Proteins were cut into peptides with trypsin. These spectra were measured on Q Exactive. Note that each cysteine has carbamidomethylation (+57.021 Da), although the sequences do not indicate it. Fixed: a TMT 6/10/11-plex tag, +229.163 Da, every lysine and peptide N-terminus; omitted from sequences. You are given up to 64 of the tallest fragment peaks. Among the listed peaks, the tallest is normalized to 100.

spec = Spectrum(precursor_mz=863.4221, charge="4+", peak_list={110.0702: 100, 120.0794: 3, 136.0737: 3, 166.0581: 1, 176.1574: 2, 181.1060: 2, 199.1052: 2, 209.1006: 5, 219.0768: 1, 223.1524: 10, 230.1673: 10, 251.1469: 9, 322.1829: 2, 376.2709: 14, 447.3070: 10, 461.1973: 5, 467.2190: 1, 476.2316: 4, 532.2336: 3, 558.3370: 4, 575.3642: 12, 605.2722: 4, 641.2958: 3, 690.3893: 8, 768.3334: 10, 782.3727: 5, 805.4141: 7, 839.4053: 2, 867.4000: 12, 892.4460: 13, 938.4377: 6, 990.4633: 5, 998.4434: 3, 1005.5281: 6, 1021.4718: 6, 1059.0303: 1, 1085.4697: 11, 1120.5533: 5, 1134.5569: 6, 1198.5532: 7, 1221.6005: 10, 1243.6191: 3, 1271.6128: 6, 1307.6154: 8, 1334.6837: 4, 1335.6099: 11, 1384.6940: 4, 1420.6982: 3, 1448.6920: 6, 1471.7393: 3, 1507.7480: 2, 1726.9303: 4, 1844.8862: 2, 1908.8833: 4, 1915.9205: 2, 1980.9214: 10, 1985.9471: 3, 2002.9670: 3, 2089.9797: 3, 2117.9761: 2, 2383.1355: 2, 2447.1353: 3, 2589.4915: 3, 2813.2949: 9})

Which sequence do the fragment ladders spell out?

The precursor ion at m/z 863.4221 carries charge 4+, so its neutral mass is 3449.659 Da.

Starting from water plus a proton (19.018), the y series reads from the C-terminus:
y1 376.2709: +357.2531 = K(+229.16)
y2 447.3070: +71.0361 = A
y3 575.3642: +128.0572 = Q
y4 690.3893: +115.0251 = D
y5 805.4141: +115.0248 = D
y6 892.4460: +87.0319 = S
y7 1005.5281: +113.0821 = L/I
y8 1120.5533: +115.0252 = D
y9 1221.6005: +101.0472 = T
y10 1334.6837: +113.0832 = L/I
y11 1471.7393: +137.0556 = H
y 2002.9670: +531.2277 = a gap (residues unknown)
Going from the last y ion to the whole peptide (MH+): 1447.70 = a gap (residues unknown)

Stepping through the b ions from the N-terminus, beginning from a proton (1.007):
b2 476.2316: +475.2243 = perhaps D + M, after taking off the terminal +229.16 (order unknown)
b3 605.2722: +129.0406 = E
b4 768.3334: +163.0612 = Y
b5 867.4000: +99.0666 = V
b6 938.4377: +71.0377 = A
b7 1085.4697: +147.0320 = M(+15.99)
b8 1198.5532: +113.0835 = L/I
b9 1335.6099: +137.0567 = H
b10 1448.6920: +113.0821 = L/I
b 1908.8833: +460.1913 = a gap (residues unknown)

The complement of y 1471.7393 lies 71.05 from b 1908.8833: A

So far the sequence reads <gap 475.2243>EYVAM(ox)LHL<gap 460.1913>AHLTDLSDDQAK, with masses in place of the unread parts. L is written for L/I.

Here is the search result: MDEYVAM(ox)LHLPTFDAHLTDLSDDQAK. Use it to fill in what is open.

Gap 475.2243 -> (tmt)-MD (475.230)
Gap 460.1913 -> PTFD (460.196)
The peptide's calculated mass is 3449.689 Da.

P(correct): 0.99
Peak annotations:
Imm-H: 110.0702
Imm-F: 120.0794
Imm-Y: 136.0737
int. AH-CO: 181.1060
int. PT: 199.1052
int. AH: 209.1006
int. AM(ox): 219.0768
int. LH-CO: 223.1524
whole tag: 230.1673
int. LH: 251.1469
int. AHL: 322.1829
y1: 376.2709
y2: 447.3070
int. PTFD: 461.1973
int. HLTD: 467.2190
b2: 476.2316
int. PTFDA: 532.2336
y3-NH3: 558.3370
y3: 575.3642
b3: 605.2722
y4: 690.3893
b4: 768.3334
y5: 805.4141
a5: 839.4053
b5: 867.4000
y6: 892.4460
b6: 938.4377
b15^2+: 990.4633
y7: 1005.5281
b7-CH4SO: 1021.4718
b7: 1085.4697
y8: 1120.5533
b8-CH4SO: 1134.5569
b8: 1198.5532
y9: 1221.6005
b9-CH4SO: 1271.6128
a9: 1307.6154
y10: 1334.6837
b9: 1335.6099
b10-CH4SO: 1384.6940
a10: 1420.6982
b10: 1448.6920
y11: 1471.7393
b14-CH4SO: 1844.8862
b14: 1908.8833
b15-CH4SO: 1915.9205
y16-NH3: 1985.9471
y16: 2002.9670